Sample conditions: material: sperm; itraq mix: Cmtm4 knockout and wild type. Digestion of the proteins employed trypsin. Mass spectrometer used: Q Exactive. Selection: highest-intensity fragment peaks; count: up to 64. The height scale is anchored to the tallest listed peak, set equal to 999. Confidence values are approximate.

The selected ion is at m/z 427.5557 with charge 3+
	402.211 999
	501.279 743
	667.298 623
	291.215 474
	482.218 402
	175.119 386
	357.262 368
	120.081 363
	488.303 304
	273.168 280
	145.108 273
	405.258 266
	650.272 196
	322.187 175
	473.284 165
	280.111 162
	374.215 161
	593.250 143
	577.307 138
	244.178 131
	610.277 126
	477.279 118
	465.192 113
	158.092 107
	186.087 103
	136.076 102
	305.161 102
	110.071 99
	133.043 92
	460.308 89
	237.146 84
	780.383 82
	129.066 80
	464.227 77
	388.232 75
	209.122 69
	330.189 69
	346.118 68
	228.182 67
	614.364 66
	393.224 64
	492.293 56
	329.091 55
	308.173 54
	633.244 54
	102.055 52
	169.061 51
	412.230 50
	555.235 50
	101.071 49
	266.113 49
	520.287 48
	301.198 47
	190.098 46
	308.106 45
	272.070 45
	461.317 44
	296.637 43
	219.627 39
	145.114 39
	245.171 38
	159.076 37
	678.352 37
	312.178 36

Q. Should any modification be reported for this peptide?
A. Yes, specifically an iTRAQ 4-plex tag on the N-terminus and carbamidomethylation on C7.

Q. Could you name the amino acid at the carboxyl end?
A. Arginine [R].

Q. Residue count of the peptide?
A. Residues: 9.

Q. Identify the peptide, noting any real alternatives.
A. {"[+144.1021]-QEVLGQC[+57.0215]FR": "99%"}

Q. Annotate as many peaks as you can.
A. [(101.071, "immonium Q"), (102.055, "immonium E"), (120.081, "immonium F"), (133.043, "immonium C(cam)"), (145.108, "whole tag"), (158.092, "y1-NH3+"), (175.119, "y1+"), (186.087, "int(GQ)"), (245.171, "a1+"), (273.168, "b1+"), (280.111, "int(C[+57.0215]F-CO)"), (305.161, "y2-NH3+"), (308.106, "int(C[+57.0215]F)"), (322.187, "y2+"), (346.118, "int(GQC[+57.0215])"), (374.215, "a2+"), (402.211, "b2+"), (465.192, "y3-NH3+"), (473.284, "a3+"), (482.218, "y3+"), (501.279, "b3+"), (593.250, "y4-NH3+"), (610.277, "y4+"), (614.364, "b4+"), (650.272, "y5-NH3+"), (667.298, "y5+"), (780.383, "y6+")]

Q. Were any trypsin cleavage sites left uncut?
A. No site was missed.

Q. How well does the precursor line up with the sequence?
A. The m/z calculates to 427.5561, so the error is -1.0 ppm.

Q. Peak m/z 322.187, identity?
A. It is y2+ at m/z 322.187: the last 2 residues (FR), charge 1+.